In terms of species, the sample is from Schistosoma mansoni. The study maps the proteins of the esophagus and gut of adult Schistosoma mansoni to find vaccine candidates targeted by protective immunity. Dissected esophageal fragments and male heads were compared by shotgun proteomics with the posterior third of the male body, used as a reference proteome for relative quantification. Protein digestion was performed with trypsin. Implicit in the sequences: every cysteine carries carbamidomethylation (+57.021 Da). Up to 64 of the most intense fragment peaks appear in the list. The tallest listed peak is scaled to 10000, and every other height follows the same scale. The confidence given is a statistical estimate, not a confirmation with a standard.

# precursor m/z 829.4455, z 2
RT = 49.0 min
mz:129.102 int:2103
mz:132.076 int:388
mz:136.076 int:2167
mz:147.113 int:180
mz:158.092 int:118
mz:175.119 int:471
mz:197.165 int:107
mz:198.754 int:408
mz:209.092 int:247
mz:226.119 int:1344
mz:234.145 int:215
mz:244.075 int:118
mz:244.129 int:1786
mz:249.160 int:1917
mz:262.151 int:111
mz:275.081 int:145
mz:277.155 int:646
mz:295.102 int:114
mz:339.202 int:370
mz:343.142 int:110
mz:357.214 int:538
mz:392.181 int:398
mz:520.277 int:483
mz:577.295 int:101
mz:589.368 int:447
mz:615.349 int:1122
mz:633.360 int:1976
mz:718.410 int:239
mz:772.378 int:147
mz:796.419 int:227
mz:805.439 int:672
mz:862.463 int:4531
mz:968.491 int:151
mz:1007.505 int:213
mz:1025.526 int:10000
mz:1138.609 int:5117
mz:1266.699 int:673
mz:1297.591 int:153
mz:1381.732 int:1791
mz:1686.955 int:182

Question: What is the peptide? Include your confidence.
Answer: YIDKLYGSETLLSR, confident

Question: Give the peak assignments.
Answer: 136.08 = imm Y | 158.09 = y1-NH3 | 175.12 = y1 | 244.13 = int(DK) | 249.16 = a2 | 262.15 = y2 | 277.16 = b2 | 357.21 = int(IDK) | 392.18 = b3 | 520.28 = b4 | 589.37 = y5 | 615.35 = b5-H2O | 633.36 = b5 | 718.41 = y6 | 796.42 = b6 | 805.44 = y7 | 862.46 = y8 | 1025.53 = y9 | 1138.61 = y10 | 1266.70 = y11 | 1381.73 = y12